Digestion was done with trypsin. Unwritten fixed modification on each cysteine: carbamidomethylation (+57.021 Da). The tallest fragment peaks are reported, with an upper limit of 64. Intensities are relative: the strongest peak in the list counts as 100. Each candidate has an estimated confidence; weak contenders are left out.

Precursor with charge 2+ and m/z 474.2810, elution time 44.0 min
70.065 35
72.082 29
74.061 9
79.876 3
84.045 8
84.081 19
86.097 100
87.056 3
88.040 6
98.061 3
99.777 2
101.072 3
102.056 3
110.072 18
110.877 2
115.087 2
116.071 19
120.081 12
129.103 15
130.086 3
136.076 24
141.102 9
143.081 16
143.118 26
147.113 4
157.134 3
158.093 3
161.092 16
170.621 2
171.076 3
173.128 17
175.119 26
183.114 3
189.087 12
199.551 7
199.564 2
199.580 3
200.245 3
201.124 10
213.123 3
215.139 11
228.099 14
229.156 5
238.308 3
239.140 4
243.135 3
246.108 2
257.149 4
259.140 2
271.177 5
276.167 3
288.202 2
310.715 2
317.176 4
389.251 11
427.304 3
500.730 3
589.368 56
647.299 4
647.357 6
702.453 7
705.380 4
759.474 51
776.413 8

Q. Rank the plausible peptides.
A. STGLSILTR (firm, 99%)

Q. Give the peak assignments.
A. 175.119 (y1), 276.167 (y2), 389.251 (y3), 589.368 (y5), 702.453 (y6), 759.474 (y7), 189.087 (b2), 246.108 (b3), 158.093 (y1-NH3), 259.140 (y2-NH3), 171.076 (b2-H2O), 228.099 (b3-H2O), 161.092 (a2), 173.128 (int. LS-CO), 183.114 (int. LS-H2O), 201.124 (int. LS), 215.139 (int. LT), 74.061 (Imm-T), 86.097 (Imm-L/I)

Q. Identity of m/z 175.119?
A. Ion y1 is the peak at m/z 175.119: the last residue (R), charge 1+.

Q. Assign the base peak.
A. The peak at m/z 86.097 belongs to Imm-L/I, i.e. the immonium ion of leucine or isoleucine.